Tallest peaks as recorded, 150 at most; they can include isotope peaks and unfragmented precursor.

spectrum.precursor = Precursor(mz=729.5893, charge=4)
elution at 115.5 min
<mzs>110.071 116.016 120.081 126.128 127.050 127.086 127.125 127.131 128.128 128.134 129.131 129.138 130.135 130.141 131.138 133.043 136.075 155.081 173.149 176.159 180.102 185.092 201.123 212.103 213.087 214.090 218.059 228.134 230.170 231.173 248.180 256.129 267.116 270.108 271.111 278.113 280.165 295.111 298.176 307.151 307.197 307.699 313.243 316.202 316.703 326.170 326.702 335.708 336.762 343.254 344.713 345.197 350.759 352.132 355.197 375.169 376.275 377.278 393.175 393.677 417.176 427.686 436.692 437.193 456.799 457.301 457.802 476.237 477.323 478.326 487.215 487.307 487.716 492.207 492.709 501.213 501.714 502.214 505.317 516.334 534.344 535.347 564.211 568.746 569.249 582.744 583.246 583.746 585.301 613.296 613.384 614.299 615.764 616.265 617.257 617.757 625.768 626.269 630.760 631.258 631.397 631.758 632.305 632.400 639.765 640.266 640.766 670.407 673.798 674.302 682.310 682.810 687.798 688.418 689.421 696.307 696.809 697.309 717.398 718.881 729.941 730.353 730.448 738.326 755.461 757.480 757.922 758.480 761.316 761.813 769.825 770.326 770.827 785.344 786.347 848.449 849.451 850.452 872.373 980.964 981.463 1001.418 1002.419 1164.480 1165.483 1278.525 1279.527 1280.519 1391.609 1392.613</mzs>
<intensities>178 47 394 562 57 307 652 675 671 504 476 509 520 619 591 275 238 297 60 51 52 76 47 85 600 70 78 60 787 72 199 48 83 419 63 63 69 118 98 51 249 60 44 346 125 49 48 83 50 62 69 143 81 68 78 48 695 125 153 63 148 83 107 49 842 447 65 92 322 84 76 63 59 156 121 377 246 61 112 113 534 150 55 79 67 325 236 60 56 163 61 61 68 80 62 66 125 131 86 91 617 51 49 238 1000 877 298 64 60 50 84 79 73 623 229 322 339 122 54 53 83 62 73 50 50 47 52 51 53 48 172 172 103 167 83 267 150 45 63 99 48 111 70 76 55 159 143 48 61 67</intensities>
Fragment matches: imm. H at 110.071 | imm. F at 120.081 | tag reporter at 126.128 | internal GP-CO at 127.086 | tag reporter at 127.125 | tag reporter at 127.131 | tag reporter at 128.128 | tag reporter at 128.134 | tag reporter at 129.131 | tag reporter at 129.138 | tag reporter at 130.135 | tag reporter at 130.141 | tag reporter at 131.138 | imm. C(cam) at 133.043 | imm. Y at 136.075 | internal GP at 155.081 | internal PD-CO at 185.092 | internal GPG at 212.103 | internal PD at 213.087 | internal PD 13C at 214.090 | internal C(+57.02)G at 218.059 | internal NI at 228.134 | tag ion at 230.170 | tag ion 13C at 231.173 | internal PGT at 256.129 | internal M(+15.99)F-CO at 267.116 | internal GPD at 270.108 | internal GPD 13C at 271.111 | internal YN at 278.113 | internal M(+15.99)F at 295.111 | b(3)++ at 307.151 | y(4)-H2O++ at 307.197 | y(4)-H2O++ 13C at 307.699 | y(4)++ at 316.202 | y(4)++ 13C at 316.703 | internal PDI at 326.170 | y(5)-H2O++ at 335.708 | y(5)++ at 344.713 | b(1)+ at 345.197 | internal M(+15.99)FG at 352.132 | internal NIM(+15.99) at 375.169 | y(1)+ at 376.275 | y(1)+ 13C at 377.278 | b(5)++ at 393.175 | b(5)++ 13C at 393.677 | internal FGPD at 417.176 | b(6)-H2O++ at 427.686 | b(6)++ at 436.692 | b(6)++ 13C at 437.193 | b(2)+ at 476.237 | y(2)+ at 477.323 | y(2)+ 13C at 478.326 | b(7)-H2O++ at 492.207 | b(7)-H2O++ 13C at 492.709 | b(7)++ at 501.213 | b(7)++ 13C at 501.714 | b(7)++ 13C2 at 502.214 | y(3)-H2O+ at 516.334 | y(3)+ at 534.344 | y(3)+ 13C at 535.347 | b(8)++ at 582.744 | b(8)++ 13C at 583.246 | b(8)++ 13C2 at 583.746 | a(3)+ at 585.301 | b(3)+ at 613.296 | y(4)-H2O+ at 613.384 | b(3)+ 13C at 614.299 | b(9)-H2O++ at 630.760 | b(9)-NH3++ at 631.258 | y(4)+ at 631.397 | b(9)-NH3++ 13C at 631.758 | y(4)+ 13C at 632.400 | b(9)++ at 639.765 | b(9)++ 13C at 640.266 | b(9)++ 13C2 at 640.766 | y(5)-H2O+ at 670.407 | b(10)-NH3++ at 687.798 | y(5)+ at 688.418 | y(5)+ 13C at 689.421 | b(10)++ at 696.307 | b(10)++ 13C at 696.809 | b(10)++ 13C2 at 697.309 | b(11)-NH3++ at 761.316 | b(11)-NH3++ 13C at 761.813 | b(11)++ at 769.825 | b(11)++ 13C at 770.326 | b(11)++ 13C2 at 770.827 | b(5)+ at 785.344 | b(5)+ 13C at 786.347 | y(6)+ at 848.449 | y(6)+ 13C at 849.451 | y(6)+ 13C2 at 850.452 | b(6)+ at 872.373 | b(7)+ at 1001.418 | b(7)+ 13C at 1002.419 | b(8)+ at 1164.480 | b(8)+ 13C at 1165.483 | b(9)+ at 1278.525 | b(9)+ 13C at 1279.527 | b(10)+ at 1391.609 | b(10)+ 13C at 1392.613
Sequences that fit: {"(+229.16)-DMHGDSEYNIM(+15.99)FGPDIC(+57.02)GPGTK(+229.16)": "confident, 99%"}
Calculated monoisotopic mass: 2914.3341 Da; Protein: Calreticulin (Calr, P14211); Residues: 121-142; Order not fixed by the main ion series: G4-D5, F12-I16

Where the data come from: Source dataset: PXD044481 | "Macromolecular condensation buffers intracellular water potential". Species of origin: Mus musculus. The sample: material: primary lung fibroblasts; tmt channels: control, hypoosmotic, hyperosmotic, low temperature, high temperature (duplicates) mixed in one run. Protein cleavage by trypsin. Tandem mass spectra were obtained on Q Exactive by means of HCD fragmentation.